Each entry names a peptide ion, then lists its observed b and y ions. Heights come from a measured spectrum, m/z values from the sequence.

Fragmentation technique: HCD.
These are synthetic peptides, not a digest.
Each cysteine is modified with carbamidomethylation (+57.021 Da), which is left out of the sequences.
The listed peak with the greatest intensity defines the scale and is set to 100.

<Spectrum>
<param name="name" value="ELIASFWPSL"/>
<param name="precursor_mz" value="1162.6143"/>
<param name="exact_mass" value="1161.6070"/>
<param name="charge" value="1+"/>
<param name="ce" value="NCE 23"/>
<productMz>316.19 502.27 514.29 661.36 736.37 847.43 944.49 1031.52</productMz>
<rel_int>26 48 4 24 5 94 11 100</rel_int>
<ion>"y3" "y4" "b5" "b6" "y6" "b7" "b8" "b9"</ion>
</Spectrum>

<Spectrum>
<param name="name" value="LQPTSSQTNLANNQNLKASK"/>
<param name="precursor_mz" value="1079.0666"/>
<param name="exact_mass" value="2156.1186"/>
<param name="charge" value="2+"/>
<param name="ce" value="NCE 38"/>
<productMz>147.11 234.14 242.15 305.18 433.28 546.36 660.40 788.46 902.51 958.50 1016.55 1070.55 1087.59 1200.67 1314.71 1415.76</productMz>
<rel_int>9 40 100 83 70 43 40 22 34 38 51 19 84 32 28 27</rel_int>
<ion>"y1" "y2" "b2" "y3" "y4" "y5" "y6" "y7" "y8" "y18 2+" "y9" "b10" "y10" "y11" "y12" "y13"</ion>
</Spectrum>

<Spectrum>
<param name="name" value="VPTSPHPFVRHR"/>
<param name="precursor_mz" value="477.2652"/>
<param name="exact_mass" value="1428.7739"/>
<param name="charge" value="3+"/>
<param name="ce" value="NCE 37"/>
<productMz>175.12 197.13 298.18 312.18 385.21 406.24 468.28 474.77 523.29 566.81 617.33 665.86 714.42 811.47 948.53</productMz>
<rel_int>49 8 2 10 2 53 2 25 62 60 100 34 5 42 4</rel_int>
<ion>"y1" "b2" "b3" "y2" "b4" "y6 2+" "y3" "y7 2+" "y8 2+" "y9 2+" "y10 2+" "y11 2+" "y5" "y6" "y7"</ion>
</Spectrum>